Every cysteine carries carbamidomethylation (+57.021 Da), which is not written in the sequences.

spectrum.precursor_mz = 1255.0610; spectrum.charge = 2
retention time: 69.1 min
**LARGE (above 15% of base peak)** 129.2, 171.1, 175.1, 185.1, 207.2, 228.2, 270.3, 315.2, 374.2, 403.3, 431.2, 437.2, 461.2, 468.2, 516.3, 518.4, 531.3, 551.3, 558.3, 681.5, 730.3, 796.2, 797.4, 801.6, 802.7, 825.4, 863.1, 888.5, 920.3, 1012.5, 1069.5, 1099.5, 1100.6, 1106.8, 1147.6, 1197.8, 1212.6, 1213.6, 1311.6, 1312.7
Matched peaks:
y(1): 175.1
y(3): 374.2
y(4): 431.2
y(5): 518.4
y(6): 681.5
y(7): 796.2
y(9): 1012.5
y(10): 1099.5
y(11): 1212.6
y(12): 1311.6
b(10): 1069.5
b(8)-17: 825.4
a(2): 207.2
y(7) 13C: 797.4
y(10) 13C: 1100.6
y(11) 13C: 1213.6
y(12) 13C: 1312.7
Top hit: AYTSMNSSNLEVLSSEDYSGAQR
Chance of being right: 99%
Modifications: none
Chemical formula: C103H161N29O42S
Theoretical neutral mass: 2508.1075 Da
Error: -0.0 ppm
Protein: CobQ/CobB/MinD/ParA nucleotide binding domain-containing protein (MSMEG_0067, A0QNJ7)
Organism: Mycolicibacterium smegmatis
Observed mass: 2508.107 Da
Order not fixed by the main ion series: A1-L10, S15-E16, A21-Q22

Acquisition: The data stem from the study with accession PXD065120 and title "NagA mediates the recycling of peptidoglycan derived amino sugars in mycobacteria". The analysed material came from Mycolicibacterium smegmatis. Sample conditions: material: whole cells; medium: Middlebrook 7H9; time: mid-exponential phase (OD600 0.8); genotype: wild type. Cleaved with trypsin. MS used: Orbitrap Fusion. MS2 resolution: low (0.5 m/z tolerance).